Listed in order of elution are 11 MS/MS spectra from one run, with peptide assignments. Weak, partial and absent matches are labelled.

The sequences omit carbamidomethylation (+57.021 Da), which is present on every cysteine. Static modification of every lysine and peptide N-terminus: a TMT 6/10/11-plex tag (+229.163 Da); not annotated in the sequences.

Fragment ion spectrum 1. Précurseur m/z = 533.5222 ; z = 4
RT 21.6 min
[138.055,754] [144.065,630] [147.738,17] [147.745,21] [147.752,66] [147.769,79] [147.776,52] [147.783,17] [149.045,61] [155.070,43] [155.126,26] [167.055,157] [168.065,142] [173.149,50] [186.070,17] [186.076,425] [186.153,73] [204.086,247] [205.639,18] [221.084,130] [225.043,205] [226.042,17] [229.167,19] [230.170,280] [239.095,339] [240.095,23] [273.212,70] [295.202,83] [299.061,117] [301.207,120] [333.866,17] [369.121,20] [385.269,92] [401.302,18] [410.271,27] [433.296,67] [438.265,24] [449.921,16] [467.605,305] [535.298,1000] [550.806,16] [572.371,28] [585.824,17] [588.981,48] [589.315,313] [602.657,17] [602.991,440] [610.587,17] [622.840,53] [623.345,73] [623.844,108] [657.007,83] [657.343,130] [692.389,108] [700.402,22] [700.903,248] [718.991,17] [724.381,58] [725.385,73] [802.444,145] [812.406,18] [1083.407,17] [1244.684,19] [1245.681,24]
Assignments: Y1^3 = 535.298, ox HexNAc fragment = 138.055, ox HexNAc fragment = 144.065, ox HexNAc-H2O = 186.076, Y0^3 = 467.605, cleaved tag = 230.170, Y0^2 = 700.903, ox HexNAc = 204.086, Y1^2 = 802.444, ox HexNAc-2H2O = 168.065, b1 = 301.207, y3^2 = 295.202, a1 = 273.212, y2 = 433.296, y3-NH3 = 572.371, a2 = 410.271, b2 = 438.265, b6 = 812.406, y8^2 = 550.806
What it could be: {"AHTTGDRGK, carrying O-linked sugar of composition HexNAc2Hex2 (+730.264 Da) at an undetermined site": "fairly high"}

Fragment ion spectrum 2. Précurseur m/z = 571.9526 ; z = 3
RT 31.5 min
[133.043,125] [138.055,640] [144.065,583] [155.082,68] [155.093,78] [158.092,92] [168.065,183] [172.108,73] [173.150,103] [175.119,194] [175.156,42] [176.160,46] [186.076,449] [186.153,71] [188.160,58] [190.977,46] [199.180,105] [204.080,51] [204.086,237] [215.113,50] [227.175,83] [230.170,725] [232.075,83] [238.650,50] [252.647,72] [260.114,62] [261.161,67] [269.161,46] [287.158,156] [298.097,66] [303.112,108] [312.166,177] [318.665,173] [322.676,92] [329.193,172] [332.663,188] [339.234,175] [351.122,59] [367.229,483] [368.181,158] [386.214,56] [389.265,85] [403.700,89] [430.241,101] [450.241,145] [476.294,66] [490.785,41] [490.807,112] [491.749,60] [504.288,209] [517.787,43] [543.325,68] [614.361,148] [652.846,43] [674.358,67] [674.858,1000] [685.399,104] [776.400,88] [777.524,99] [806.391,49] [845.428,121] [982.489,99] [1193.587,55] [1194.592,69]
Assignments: Y0^2 = 674.858, cleaved tag = 230.170, ox HexNAc fragment = 138.055, ox HexNAc fragment = 144.065, b1 = 367.229, ox HexNAc-H2O = 186.076, ox HexNAc = 204.086, b2 = 504.288, y1 = 175.119, b3^2 = 332.663, ox HexNAc-2H2O = 168.065, y3-NH3 = 312.166, a1 = 339.234, y3 = 329.193, b4^2 = 368.181, y6 = 614.361, Y0^3 = 450.241, Imm-C(cam) = 133.043, y8 = 845.428, internal CAA = 303.112, y7 = 685.399, y4 = 430.241, y9 = 982.489, y1-NH3 = 158.092, b5^2 = 403.700, Y1^2 = 776.400, internal CA = 232.075, b2^2 = 252.647, y5 = 543.325, internal PG = 155.082, internal HC = 298.097, a2 = 476.294, y9^2 = 491.749, internal CA-CO = 204.080, y2-NH3 = 215.113, b5 = 806.391
What it could be: {"HHCAAIT(O-HexNAc1Hex1)PGR": "fairly high"}
Order not shown by the fragments: P8-G9

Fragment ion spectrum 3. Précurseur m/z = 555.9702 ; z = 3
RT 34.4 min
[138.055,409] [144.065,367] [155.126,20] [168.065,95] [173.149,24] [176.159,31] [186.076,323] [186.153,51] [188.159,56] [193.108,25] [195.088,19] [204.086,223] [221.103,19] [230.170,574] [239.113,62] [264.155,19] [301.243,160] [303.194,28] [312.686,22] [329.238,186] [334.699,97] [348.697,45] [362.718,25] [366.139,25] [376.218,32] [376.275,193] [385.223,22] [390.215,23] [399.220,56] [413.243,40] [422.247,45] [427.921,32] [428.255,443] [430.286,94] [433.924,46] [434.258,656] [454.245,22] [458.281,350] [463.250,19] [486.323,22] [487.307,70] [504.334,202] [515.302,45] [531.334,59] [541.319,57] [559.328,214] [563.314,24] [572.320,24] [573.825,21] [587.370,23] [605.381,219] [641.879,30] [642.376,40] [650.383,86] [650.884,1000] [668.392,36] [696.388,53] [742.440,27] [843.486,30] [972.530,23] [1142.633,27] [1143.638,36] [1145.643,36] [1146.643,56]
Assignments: Y0^2 = 650.884, Y0^3 = 434.258, cleaved tag = 230.170, ox HexNAc fragment = 138.055, ox HexNAc fragment = 144.065, b2 = 458.281, ox HexNAc-H2O = 186.076, ox HexNAc = 204.086, y3 = 605.381, b3 = 559.328, y2 = 504.334, y1 = 376.275, b1 = 329.238, a1 = 301.243, ox HexNAc-2H2O = 168.065, a2 = 430.286, y2-NH3 = 487.307, internal TH = 239.113, a3 = 531.334, b3-H2O = 541.319, b5^2 = 399.220, b4 = 696.388, y5^2 = 422.247, b4^2 = 348.697, y5-H2O^2 = 413.243, a4 = 668.392, y5 = 843.486, y3^2 = 303.194, y4 = 742.440, ox HexHexNAc = 366.139, y4-H2O^2 = 362.718, y6 = 972.530, y3-H2O = 587.370, b5-H2O^2 = 390.215, b6-H2O^2 = 454.245, y2-H2O = 486.323, internal TH-H2O = 221.103, b6^2 = 463.250
What it could be: {"VETHTQK with O-linked sugar of composition HexNAc1Hex1 (+365.132 Da) (unlocalised)": "fairly high"}

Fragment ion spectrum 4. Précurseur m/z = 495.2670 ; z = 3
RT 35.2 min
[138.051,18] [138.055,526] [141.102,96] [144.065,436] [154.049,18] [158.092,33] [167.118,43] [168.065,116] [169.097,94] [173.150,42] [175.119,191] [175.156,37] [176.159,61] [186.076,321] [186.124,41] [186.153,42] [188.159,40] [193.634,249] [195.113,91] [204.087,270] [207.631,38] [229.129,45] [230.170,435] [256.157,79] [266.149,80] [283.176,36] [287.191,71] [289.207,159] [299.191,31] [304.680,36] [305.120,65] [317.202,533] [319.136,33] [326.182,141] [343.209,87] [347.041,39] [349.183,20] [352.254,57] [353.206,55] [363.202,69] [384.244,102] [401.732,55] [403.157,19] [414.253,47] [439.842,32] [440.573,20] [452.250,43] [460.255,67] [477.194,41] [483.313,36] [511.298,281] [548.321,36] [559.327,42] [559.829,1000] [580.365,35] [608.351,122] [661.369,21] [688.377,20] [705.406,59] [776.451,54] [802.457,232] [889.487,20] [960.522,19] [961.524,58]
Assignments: Y0^2 = 559.829, b1 = 317.202, ox HexNAc fragment = 138.055, ox HexNAc fragment = 144.065, cleaved tag = 230.170, ox HexNAc-H2O = 186.076, ox HexNAc = 204.087, y8 = 802.457, y1 = 175.119, a1 = 289.207, y3-NH3 = 326.182, ox HexNAc-2H2O = 168.065, internal PA-CO = 141.102, internal PA = 169.097, internal PP = 195.113, y3 = 343.209, internal PPA = 266.149, internal PPPA = 363.202, internal PPPPA = 460.255, b5 = 705.406, y7^2 = 353.206, y8^2 = 401.732, b6 = 776.451, b2 = 414.253, y2-NH3 = 229.129, internal PP-CO = 167.118, y6^2 = 304.680, a3 = 483.313, y1-NH3 = 158.092, Y1^2 = 661.369, y7-NH3 = 688.377
What it could be: {"S(O-HexNAc1Hex1)PPPPAPAR": "fairly high"}
Order not shown by the fragments: P7-A8

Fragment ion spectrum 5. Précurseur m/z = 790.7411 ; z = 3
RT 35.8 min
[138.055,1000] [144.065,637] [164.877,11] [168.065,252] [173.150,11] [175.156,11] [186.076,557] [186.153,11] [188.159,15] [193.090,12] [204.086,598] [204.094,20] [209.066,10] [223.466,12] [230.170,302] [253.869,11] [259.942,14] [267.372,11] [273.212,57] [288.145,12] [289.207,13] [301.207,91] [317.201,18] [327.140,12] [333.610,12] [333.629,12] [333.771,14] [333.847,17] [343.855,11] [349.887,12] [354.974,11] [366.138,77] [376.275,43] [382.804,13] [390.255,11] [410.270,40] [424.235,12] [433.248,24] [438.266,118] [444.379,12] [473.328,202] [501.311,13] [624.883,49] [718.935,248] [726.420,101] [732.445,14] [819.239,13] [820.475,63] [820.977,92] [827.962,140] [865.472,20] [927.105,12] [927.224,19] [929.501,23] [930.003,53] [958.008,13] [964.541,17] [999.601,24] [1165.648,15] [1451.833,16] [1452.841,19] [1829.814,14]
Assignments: ox HexNAc fragment = 138.055, ox HexNAc fragment = 144.065, ox HexNAc = 204.086, ox HexNAc-H2O = 186.076, cleaved tag = 230.170, ox HexNAc-2H2O = 168.065, Y0^2 = 718.935, y2 = 473.328, b2 = 438.266, Y1^2+i = 820.977, b1 = 301.207, ox HexHexNAc = 366.138, Y1^2 = 820.475, a1 = 273.212, y1 = 376.275, a2 = 410.270, y8 = 999.601, b7 = 865.472, b8 = 964.541, b7-H2O^2 = 424.235
What it could be: {"AHPASTAVPK + O-linked sugar of composition HexNAc3Hex2 (+933.344 Da) (site open)": "fairly high"}

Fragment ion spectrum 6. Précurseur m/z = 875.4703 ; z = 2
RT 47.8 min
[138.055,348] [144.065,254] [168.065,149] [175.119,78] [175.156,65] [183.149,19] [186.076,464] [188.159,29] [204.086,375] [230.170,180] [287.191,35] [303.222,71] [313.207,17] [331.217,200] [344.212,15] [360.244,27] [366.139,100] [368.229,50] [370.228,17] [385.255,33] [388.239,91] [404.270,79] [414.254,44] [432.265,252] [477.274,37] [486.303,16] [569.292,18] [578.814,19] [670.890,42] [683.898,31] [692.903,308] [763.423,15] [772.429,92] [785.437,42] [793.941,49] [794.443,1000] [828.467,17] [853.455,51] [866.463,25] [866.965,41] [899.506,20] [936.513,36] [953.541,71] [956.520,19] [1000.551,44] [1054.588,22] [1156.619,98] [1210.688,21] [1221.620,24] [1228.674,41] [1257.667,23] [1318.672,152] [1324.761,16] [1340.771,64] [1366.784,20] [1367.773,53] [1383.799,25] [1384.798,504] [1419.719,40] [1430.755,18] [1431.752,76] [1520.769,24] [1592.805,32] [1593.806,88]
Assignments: Y1^2 = 794.443, Y0 = 1384.798, ox HexNAc-H2O = 186.076, ox HexNAc = 204.086, ox HexNAc fragment = 138.055, Y0^2 = 692.903, ox HexNAc fragment = 144.065, b2 = 432.265, b1 = 331.217, cleaved tag = 230.170, ox HexNAc-2H2O = 168.065, ox HexHexNAc = 366.139, a2 = 404.270, y1 = 175.119, a1 = 303.222, y9 = 953.541, y3-NH3 = 368.229, b2-H2O = 414.254, b8 = 1000.551, y9^2 = 477.274, y9-NH3 = 936.513, y3 = 385.255, y10 = 1054.588, b10 = 1210.688, b7 = 899.506, internal PPTTAT = 569.292, b6 = 828.467, y4 = 486.303
What it could be: {"TTPPTTATPIR + O-linked sugar of composition HexNAc1Hex1 (+365.132 Da) (site open)": "fairly high"}

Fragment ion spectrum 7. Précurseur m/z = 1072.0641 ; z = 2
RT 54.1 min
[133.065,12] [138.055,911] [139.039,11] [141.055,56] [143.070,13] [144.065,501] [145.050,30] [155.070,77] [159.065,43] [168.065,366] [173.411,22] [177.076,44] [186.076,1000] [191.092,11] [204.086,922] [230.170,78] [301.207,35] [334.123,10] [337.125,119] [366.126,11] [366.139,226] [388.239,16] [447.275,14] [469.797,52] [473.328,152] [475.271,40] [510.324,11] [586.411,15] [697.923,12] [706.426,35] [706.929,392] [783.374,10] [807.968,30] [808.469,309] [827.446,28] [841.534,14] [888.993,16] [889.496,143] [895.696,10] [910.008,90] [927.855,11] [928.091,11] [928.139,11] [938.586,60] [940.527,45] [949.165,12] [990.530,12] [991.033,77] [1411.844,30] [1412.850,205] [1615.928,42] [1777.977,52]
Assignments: ox HexNAc-H2O = 186.076, ox HexNAc = 204.086, ox HexNAc fragment = 138.055, ox HexNAc fragment = 144.065, Y0^2 = 706.929, ox HexNAc-2H2O = 168.065, Y1^2 = 808.469, ox HexHexNAc = 366.139, Y0 = 1412.850, y2 = 473.328, cleaved tag = 230.170, y7 = 938.586, y7^2 = 469.797, b8 = 940.527, Y1 = 1615.928, b3 = 475.271, b1 = 301.207, b7 = 827.446, b2 = 388.239, y3 = 586.411, a3 = 447.275, y6 = 841.534
What it could be: {"ASSPPGTLPK with O-linked sugar of composition HexNAc2Hex2 (+730.264 Da) (unlocalised)": "fairly high"}

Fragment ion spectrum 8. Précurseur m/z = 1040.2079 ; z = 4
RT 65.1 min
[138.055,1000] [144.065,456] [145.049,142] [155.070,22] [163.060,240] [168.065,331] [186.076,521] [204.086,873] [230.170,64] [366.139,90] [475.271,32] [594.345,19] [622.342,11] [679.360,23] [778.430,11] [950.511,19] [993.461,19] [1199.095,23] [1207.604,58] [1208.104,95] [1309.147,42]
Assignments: ox HexNAc fragment = 138.055, ox HexNAc = 204.086, ox HexNAc-H2O = 186.076, ox HexNAc fragment = 144.065, ox HexNAc-2H2O = 168.065, Y1^2+i = 1208.104, ox HexHexNAc = 366.139, cleaved tag = 230.170, Y1^2 = 1207.604, Y2^2 = 1309.147, b3 = 475.271, b5 = 679.360, b8 = 950.511, a4 = 594.345, b6 = 778.430, b4 = 622.342
What it could be: {"TGSFGVTAVTVGDSNSNVN(HexNAc4Hex7)R": "fairly high"}
Order not shown by the fragments: T1-S3, T7-A8, V9-R20

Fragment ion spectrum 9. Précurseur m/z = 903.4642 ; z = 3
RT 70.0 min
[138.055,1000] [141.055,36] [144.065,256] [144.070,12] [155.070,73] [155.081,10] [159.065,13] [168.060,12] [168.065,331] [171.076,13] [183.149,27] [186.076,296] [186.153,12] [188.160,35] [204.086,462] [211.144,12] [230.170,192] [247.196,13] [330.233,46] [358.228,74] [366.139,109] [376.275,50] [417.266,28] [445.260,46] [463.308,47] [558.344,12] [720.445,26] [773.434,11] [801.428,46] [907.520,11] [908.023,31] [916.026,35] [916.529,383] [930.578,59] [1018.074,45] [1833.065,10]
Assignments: ox HexNAc fragment = 138.055, ox HexNAc = 204.086, Y0^2 = 916.529, ox HexNAc-2H2O = 168.065, ox HexNAc-H2O = 186.076, ox HexNAc fragment = 144.065, cleaved tag = 230.170, ox HexHexNAc = 366.139, b1 = 358.228, y7 = 930.578, y1 = 376.275, y2 = 463.308, a1 = 330.233, b2 = 445.260, b5 = 801.428, Y1^2 = 1018.074, y6^2 = 417.266, internal PL-CO = 183.149, y5 = 720.445, internal PL = 211.144, b3 = 558.344, a5 = 773.434
What it could be: {"QSINETPLGSLSK carrying about 876 Da of N-glycan of unsettled composition": "fairly high"}

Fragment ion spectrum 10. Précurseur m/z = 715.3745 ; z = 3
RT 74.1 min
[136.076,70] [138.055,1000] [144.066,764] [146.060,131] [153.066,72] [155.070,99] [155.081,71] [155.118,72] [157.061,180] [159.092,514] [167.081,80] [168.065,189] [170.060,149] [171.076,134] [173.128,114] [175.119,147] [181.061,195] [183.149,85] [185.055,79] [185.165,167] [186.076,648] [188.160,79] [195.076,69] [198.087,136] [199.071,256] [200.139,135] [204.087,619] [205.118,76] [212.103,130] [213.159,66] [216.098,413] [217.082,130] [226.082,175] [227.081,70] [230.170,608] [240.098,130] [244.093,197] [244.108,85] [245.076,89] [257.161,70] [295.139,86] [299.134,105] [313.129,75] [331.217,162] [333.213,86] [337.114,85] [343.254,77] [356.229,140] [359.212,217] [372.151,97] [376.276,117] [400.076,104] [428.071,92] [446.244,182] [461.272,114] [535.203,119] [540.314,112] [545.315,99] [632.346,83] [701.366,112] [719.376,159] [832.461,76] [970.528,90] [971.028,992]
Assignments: ox HexNAc fragment = 138.055, Y0^2 = 971.028, ox HexNAc fragment = 144.066, ox HexNAc-H2O = 186.076, ox HexNAc = 204.087, cleaved tag = 230.170, internal SQ = 216.098, b1 = 359.212, ox HexNAc-2H2O = 168.065, b2 = 446.244, a1 = 331.217, b5 = 719.376, y1 = 175.119, internal SQ-H2O = 198.087, b5-H2O = 701.366, b3 = 545.315, b4 = 632.346, b6 = 832.461, Imm-Y = 136.076
What it could be: {"ESVSSLQTTSQYLIR with O-linked sugar of composition HexNAc1 (+203.079 Da) (unlocalised)": "fairly high"}

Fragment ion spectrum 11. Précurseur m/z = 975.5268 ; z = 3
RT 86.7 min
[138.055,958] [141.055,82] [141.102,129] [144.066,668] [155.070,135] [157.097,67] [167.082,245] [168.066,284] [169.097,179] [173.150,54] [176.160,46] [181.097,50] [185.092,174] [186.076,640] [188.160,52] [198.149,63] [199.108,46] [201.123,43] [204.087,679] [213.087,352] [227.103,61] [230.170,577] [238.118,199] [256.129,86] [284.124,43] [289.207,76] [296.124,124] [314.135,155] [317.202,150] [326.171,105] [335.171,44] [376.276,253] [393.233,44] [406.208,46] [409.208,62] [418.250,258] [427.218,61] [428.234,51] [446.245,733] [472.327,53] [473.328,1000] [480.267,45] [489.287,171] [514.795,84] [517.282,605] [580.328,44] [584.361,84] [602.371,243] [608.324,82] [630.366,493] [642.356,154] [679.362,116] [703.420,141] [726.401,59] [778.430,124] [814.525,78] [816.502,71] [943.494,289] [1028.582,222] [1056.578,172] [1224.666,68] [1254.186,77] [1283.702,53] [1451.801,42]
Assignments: no ion series assigned
What it could be: no confident match

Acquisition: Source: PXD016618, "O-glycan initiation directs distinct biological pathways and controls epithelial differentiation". Taxon: Homo sapiens. Reduction, alkylation, tryptic digestion, neuraminidase desialylation, TMT10plex labelling of wild type and GALNT1/2/3 knockout clones, Jacalin lectin weak affinity enrichment, high pH fractionation; nanoLC on Orbitrap Fusion with HCD/ETD fragmentation. Conditions of this sample: run type: fraction series; strain: HaCaT; material: keratinocyte cell line; extract: Jacalin lectin enriched desialylated O-glycopeptides; method: TMT10plex, Orbitrap Fusion, HCD/ETD; mixed conditions: wild type, GALNT1 knockout, GALNT2 knockout, GALNT3 knockout (three clones each); fraction: high pH fraction 4. The digestion used trypsin.